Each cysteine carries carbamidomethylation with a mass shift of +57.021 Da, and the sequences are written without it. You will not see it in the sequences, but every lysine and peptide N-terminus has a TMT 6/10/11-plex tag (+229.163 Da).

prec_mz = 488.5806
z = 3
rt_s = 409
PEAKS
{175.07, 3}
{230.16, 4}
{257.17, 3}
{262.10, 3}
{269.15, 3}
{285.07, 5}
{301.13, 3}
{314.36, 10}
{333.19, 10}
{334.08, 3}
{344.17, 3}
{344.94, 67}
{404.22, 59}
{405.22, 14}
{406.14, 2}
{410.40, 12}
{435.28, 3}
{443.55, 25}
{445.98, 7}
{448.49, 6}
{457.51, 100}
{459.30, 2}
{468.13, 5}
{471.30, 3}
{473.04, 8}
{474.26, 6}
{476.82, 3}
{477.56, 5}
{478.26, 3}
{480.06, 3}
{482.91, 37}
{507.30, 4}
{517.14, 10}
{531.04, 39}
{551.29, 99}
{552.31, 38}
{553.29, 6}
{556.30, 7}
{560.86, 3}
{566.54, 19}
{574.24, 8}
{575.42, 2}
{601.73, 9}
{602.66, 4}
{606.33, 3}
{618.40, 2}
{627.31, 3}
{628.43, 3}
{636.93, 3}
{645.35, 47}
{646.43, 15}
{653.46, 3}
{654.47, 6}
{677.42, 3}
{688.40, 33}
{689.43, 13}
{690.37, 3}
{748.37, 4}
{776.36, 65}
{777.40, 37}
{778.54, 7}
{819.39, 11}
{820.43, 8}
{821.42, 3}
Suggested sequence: DGATAMHFAASR (prob. 99%)
Modifications: only the fixed ones | Molecular formula: C59[13C]4H99N18[15N]O19S | Error: +0.7 ppm | Matched intensity: 78% | Bond coverage: 8 of 11 | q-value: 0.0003 | Source protein: Espin (ESPN, B1AK53)
Peak assignments: 457.51 b7^2+, 551.29 y5, 344.94 y6^2+, 776.36 b6, 404.22 y4, 645.35 b5 or b11^2+, 531.04 b8^2+, 552.31 y5 13C, 777.40 b6 13C, 482.91 parent-H2O^3+, 688.40 y6, 566.54 b9^2+, 405.22 y4 13C, 689.43 y6 13C, 410.40 y7^2+, 819.39 y7, 333.19 y3, 601.73 b10^2+, 574.24 b4, 556.30 b4-H2O, 175.07 y1, 262.10 y2, 627.31 b5-H2O, 575.42 b4 13C

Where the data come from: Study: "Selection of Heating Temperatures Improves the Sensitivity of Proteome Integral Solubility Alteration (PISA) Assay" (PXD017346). Sample origin: Homo sapiens. The study evaluates how the choice of heating temperatures affects the sensitivity of the proteome integral solubility alteration (PISA) thermal shift assay. Human cell line lysate was treated with a ligand (here 10 mM NAD) or control, heated at selected temperatures (52 and 54 °C), and the soluble fractions were compared by TMT-based quantitative proteomics. Recorded for this sample: material: cell line lysate. The proteins had been digested by trypsin. MS instrument: Orbitrap Fusion | fragmentation: CID. Fragment m/z values are accurate only to about 0.5.